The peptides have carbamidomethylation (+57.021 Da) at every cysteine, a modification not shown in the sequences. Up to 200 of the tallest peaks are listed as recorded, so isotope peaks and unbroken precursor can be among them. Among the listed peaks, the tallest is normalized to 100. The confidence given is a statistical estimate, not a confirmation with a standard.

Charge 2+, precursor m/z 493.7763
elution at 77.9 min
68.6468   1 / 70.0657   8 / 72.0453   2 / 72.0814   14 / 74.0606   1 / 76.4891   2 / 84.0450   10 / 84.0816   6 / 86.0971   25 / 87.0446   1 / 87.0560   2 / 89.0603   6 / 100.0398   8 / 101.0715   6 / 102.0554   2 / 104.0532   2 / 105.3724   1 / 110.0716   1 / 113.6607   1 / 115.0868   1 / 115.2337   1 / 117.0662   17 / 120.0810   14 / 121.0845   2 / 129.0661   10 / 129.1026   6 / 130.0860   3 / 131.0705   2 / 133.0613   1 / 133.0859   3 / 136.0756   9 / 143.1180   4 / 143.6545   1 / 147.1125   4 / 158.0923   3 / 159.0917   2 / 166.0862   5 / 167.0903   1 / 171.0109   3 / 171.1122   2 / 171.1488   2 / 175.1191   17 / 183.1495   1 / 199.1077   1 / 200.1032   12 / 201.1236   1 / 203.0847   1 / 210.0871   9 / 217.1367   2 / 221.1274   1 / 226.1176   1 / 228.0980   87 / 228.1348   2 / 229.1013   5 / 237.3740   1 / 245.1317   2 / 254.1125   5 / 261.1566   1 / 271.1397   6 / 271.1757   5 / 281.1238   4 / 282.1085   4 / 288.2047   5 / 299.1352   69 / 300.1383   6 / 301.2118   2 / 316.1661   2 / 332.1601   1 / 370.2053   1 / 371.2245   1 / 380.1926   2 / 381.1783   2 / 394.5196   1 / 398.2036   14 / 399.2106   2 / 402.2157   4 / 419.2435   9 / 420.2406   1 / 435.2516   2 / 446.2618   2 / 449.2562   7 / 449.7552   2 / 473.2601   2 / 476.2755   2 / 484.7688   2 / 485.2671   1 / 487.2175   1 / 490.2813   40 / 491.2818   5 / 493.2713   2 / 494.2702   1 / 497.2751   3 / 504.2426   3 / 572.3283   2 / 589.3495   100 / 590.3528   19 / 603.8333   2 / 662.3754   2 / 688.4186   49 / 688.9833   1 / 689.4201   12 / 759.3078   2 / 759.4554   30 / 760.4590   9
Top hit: (+27.99)-AQAVVAMLR - good
Modifications: formylation on the N-terminus
Matched intensity: 78%
Bonds covered: 8 of 8
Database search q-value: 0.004
From protein: Major outer membrane protein OmpA (PBR_1963, D8DWD3)
Protein positions: 329-337
Protein's organism: Segatella baroniae
Matched peaks:
175.1191  y1
288.2047  y2
419.2435  y3
490.2813  y4
589.3495  y5
688.4186  y6
759.4554  y7
100.0398  b1
228.0980  b2
299.1352  b3
398.2036  b4
497.2751  b5
158.0923  y1-NH3
271.1757  y2-NH3
402.2157  y3-NH3
572.3283  y5-NH3
210.0871  b2-H2O
281.1238  b3-H2O
282.1085  b3-NH3
380.1926  b4-H2O
381.1783  b4-NH3
72.0453  a1
200.1032  a2
271.1397  a3
484.7688  precursor-H2O++
143.1180  internal-AV-CO
171.1122  internal-AV
203.0847  internal-AM
217.1367  internal-ML-CO
245.1317  internal-ML
72.0814  V immonium
84.0450  Q-NH3 immonium
86.0971  L/I immonium
101.0715  Q immonium
104.0532  M immonium
229.1013  b2 isotope
300.1383  b3 isotope
399.2106  b4 isotope
485.2671  precursor-H2O++ isotope
491.2818  y4 isotope
590.3528  y5 isotope
689.4201  y6 isotope
760.4590  y7 isotope

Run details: The sample was obtained from Segatella baroniae B14. Digest: trypsin. Fragmentation: HCD; instrument: Q Exactive HF.